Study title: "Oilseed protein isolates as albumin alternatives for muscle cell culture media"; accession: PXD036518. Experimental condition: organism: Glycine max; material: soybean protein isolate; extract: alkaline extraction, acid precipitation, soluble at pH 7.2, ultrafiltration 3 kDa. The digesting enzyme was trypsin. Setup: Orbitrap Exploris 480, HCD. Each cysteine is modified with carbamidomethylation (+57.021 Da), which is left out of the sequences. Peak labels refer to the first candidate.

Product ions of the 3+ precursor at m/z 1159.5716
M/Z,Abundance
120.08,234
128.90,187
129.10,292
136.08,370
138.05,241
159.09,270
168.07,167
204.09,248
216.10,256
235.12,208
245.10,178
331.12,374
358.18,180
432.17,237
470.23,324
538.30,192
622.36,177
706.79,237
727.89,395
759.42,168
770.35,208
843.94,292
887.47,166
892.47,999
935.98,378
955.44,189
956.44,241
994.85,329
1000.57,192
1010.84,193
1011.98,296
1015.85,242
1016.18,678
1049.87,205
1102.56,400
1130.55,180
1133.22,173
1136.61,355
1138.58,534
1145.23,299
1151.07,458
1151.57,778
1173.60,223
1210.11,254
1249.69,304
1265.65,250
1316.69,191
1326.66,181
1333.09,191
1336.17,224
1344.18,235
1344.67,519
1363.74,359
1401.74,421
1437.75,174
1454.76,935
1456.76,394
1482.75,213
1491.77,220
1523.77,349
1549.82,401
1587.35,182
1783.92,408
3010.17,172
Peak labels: no assignments
Assignment: no confident match
Precursor neutral mass: 3475.693 Da